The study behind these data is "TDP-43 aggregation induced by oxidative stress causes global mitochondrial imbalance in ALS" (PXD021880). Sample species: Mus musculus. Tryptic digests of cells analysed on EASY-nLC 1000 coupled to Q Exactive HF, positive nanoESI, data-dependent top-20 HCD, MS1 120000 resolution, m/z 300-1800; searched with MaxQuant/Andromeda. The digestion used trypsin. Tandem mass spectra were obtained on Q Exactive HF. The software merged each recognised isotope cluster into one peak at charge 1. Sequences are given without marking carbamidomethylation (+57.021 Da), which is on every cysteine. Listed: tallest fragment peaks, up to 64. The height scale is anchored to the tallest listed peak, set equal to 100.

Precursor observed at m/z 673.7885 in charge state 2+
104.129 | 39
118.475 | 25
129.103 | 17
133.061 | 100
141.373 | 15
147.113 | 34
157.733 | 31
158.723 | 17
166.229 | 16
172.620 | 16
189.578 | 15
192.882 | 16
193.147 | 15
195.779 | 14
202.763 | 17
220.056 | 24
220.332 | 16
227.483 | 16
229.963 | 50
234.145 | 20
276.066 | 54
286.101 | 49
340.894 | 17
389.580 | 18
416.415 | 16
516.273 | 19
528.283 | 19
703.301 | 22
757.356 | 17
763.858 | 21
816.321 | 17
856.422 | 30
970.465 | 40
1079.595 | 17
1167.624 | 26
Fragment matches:
276.066 → b2
970.465 → y8
147.113 → y1
856.422 → y7
234.145 → y2
528.283 → y4
757.356 → y6
129.103 → y1-18
Assignment: DCTNVNDFFSK (99%)
Formula: C57H83N15O21S | Monoisotopic mass: 1345.5609 Da | Precursor mass error: +1.2 ppm | Cleavages seen: 7 of 10 | Source protein: Serine/threonine-protein kinase RIO1 (Riok1, Q922Q2) | Residues: 359-369 | Organism: Mus musculus | Neutral mass: 1345.562 Da